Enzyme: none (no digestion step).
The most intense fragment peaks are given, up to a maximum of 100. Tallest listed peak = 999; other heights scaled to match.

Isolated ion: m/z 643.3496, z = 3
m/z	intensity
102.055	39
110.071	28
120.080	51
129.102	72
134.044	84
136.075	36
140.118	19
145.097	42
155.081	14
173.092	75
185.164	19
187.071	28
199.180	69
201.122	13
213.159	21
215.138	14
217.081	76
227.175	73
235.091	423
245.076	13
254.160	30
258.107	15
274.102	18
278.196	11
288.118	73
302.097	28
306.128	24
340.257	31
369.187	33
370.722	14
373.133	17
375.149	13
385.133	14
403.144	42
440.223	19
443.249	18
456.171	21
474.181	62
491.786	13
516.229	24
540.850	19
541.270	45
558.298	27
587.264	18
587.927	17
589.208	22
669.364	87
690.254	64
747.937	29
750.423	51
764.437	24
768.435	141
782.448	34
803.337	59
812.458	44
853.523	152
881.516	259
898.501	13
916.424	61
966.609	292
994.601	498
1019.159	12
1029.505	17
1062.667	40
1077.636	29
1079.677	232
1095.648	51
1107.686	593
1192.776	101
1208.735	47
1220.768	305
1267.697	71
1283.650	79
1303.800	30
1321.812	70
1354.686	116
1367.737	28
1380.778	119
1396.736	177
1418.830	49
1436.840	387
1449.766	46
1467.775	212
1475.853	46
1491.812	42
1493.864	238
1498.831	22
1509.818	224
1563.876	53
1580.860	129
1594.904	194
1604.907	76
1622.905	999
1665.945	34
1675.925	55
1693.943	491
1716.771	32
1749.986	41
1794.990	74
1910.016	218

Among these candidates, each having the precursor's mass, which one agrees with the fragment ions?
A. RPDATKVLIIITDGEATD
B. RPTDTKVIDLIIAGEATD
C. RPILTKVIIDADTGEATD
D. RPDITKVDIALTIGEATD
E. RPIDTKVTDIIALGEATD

It's A: RPDATKVLIIITDGEATD.

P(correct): 0.99
Fragment assignments: 134.044: y1 | 235.091: y2 | 306.128: y3 | 254.160: b2 | 369.187: b3 | 440.223: b4 | 541.270: b5 | 669.364: b6 | 768.435: b7 | 881.516: b8 | 994.601: b9 | 1107.686: b10 | 1220.768: b11 | 1321.812: b12 | 1436.840: b13 | 1493.864: b14 | 1622.905: b15 | 1693.943: b16 | 1794.990: b17 | 217.081: y2-18 | 288.118: y3-18 | 474.181: y5-18 | 589.208: y6-18 | 690.254: y7-18 | 803.337: y8-18 | 916.424: y9-18 | 1029.505: y10-18 | 750.423: b7-18 | 1303.800: b12-18 | 1418.830: b13-18 | 1475.853: b14-18 | 1604.907: b15-18 | 1675.925: b16-18 | 853.523: a8 | 966.609: a9 | 1192.776: a11 | 1594.904: a15 | 1665.945: a16 | 145.097: internal AT-28 | 155.081: internal AT-18 | 173.092: internal AT | 185.164: internal VL-28 | 187.071: internal DA | 199.180: internal LI-28 | 213.159: internal VL | 215.138: internal IT | 227.175: internal LI | 258.107: internal GEA | 274.102: internal TDG | 302.097: internal DGE | 340.257: internal LII | 373.133: internal DGEA | 403.144: internal TDGE | 443.249: internal IITD | 102.055: immonium E